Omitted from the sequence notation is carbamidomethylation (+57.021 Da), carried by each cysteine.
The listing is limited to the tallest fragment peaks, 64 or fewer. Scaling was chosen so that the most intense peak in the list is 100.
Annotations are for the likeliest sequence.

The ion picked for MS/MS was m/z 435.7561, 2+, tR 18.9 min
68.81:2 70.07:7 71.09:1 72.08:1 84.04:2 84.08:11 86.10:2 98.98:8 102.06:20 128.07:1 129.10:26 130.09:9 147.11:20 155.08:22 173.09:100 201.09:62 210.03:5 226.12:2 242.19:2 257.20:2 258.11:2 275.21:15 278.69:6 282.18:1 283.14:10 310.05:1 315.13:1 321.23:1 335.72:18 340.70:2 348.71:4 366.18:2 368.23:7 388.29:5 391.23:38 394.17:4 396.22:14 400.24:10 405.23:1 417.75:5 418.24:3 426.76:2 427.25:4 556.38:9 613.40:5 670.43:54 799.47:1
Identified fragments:
147.11,y1
275.21,y2
388.29,y3
556.38,y5
278.69,y5^2
613.40,y6
670.43,y7
335.72,y7^2
799.47,y8
400.24,y8^2
201.09,b2
258.11,b3
315.13,b4
129.10,y1-H2O
130.09,y1-NH3
257.20,y2-H2O
391.23,y8-H2O^2
394.17,b5-H2O
173.09,a2
155.08,internal GP
226.12,internal GPA
242.19,internal LK
282.18,internal PAL
283.14,internal GGPA
70.07,immonium P
84.04,immonium E-H2O
84.08,immonium K-NH3
86.10,immonium L/I
102.06,immonium E
Putative peptide: AEGGPALKK
Posterior probability: 0.99
Modifications: none; Monoisotopic mass: 869.4971 Da; Precursor mass error: +0.7 ppm; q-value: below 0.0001; Species: Pseudomonas aeruginosa; Residues the ladder does not order: P5-A6

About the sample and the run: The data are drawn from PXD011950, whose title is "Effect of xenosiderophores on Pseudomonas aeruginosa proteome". Species sampled: Pseudomonas aeruginosa PAO1. The proteins had been digested by trypsin. Acquisition instrument: Q Exactive.